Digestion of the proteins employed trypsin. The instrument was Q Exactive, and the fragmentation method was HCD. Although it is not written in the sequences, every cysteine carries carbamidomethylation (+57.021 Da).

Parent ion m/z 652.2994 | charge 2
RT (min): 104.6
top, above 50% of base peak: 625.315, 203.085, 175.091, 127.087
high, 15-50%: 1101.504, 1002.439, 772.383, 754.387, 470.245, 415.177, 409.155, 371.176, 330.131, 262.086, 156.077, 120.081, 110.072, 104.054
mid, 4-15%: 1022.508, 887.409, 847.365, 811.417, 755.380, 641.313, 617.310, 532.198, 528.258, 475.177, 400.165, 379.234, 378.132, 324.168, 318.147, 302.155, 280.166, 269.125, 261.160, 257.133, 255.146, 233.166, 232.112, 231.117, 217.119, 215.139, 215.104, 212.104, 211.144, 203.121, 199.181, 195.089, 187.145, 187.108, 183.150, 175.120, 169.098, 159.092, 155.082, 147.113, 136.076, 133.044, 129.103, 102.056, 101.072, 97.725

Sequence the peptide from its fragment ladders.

Charge 2+ and m/z 652.2994 put the neutral mass of the precursor at 1302.584 Da.

Here is the y series, read from the C-terminus and starting from water plus a proton (19.018):
y1 156.077: +137.059 = H
y2 255.146: +99.069 = V
y3 415.177: +160.031 = C(+57.02)
y4 528.258: +113.081 = L/I
y5 625.315: +97.057 = P
y6 772.383: +147.068 = F
y7 887.409: +115.026 = D
y8 1002.439: +115.030 = D
y9 1101.504: +99.065 = V
From the last y ion up to MH+: 202.09 = tentatively A + M, or T + T, order unknown

Starting from a proton (1.007), the b series reads from the N-terminus:
b2 203.085: +202.078 = tentatively A + M, or D + S, or T + T, order unknown
b3 302.155: +99.070 = V

Putting the steps together: [gap 202.078]VDDFPLCVH. This is not a full sequence. L is written for L/I.

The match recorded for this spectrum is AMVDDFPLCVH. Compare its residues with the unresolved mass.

202.078: AM, 202.078 by calculation
The peptide's calculated mass is 1302.574 Da.

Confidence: firm
Peak annotations:
104.054: immonium M
110.072: immonium H
120.081: immonium F
133.044: immonium C(cam)
156.077: y1
175.091: a2
183.150: PL-CO internal
187.108: VD-CO internal
203.085: b2
203.121: MV-CO internal
211.144: PL internal
215.104: VD internal
231.117: MV internal
255.146: y2
302.155: b3
330.131: VDD internal
371.176: PLC internal
378.132: DDF internal
415.177: y3
470.245: PLCV internal
528.258: y4
625.315: y5
772.383: y6
887.409: y7
1002.439: y8
1101.504: y9